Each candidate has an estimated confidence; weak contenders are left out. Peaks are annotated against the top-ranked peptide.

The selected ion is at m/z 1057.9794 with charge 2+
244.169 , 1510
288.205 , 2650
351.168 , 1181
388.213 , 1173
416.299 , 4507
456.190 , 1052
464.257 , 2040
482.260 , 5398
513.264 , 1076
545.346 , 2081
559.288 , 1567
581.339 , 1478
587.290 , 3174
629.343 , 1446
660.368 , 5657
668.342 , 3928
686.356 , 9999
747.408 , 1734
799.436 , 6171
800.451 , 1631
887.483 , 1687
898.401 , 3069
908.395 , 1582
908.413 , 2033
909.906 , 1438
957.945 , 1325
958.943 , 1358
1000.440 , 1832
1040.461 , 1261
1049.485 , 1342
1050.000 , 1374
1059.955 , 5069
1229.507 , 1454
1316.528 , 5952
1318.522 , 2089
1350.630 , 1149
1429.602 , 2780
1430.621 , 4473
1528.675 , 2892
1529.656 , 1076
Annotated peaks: {"y2 +IR": 288.205, "y3 +K": 416.299, "y4 +E": 545.346, "y5 +D": 660.368, "y6 +S": 747.408, "y7 +C[+47.9847]": 898.401, "y10 +DDT": 1229.507, "y11 +S": 1316.528, "y12 +L": 1429.602, "y13 +V": 1528.675, "y15^2 +C[+71.0371]I": 908.413, "y16^2 +V": 957.945, "b5": 587.290, "b6 +V": 686.356, "b7 +L": 799.436, "b4-H2O": 456.190, "b6-H2O": 668.342, "prec-NH3^2": 1049.485}
Peptide candidates:
1. EAVC[+71.0371]IVLSDDTC[+47.9847]SDEKIR [probable, 90%]
Molecular formula: C84H143N23O36S2; Theoretical neutral mass: 2113.9508 Da; Intensity explained: 59%; Backbone bonds with an ion: 12 of 17; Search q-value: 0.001; Protein: Transitional endoplasmic reticulum ATPase (VCP, P55072); Residues: 66-83; Neutral mass: 2113.944 Da; Residues whose order the peaks leave open: E1-A2, C4-I5, D9-T11, I17-R18

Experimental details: Organism: Homo sapiens. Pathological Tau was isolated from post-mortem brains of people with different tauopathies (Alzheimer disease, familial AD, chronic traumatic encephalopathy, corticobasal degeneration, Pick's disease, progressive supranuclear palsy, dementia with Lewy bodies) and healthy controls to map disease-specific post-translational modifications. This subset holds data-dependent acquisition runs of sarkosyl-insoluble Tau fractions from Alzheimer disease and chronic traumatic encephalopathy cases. Experimental condition: material: cerebral cortex; clinical group: chronic traumatic encephalopathy; extract: sarkosyl-insoluble fraction. Proteins were cut into peptides with trypsin. For these measurements the instrument was timsTOF Pro.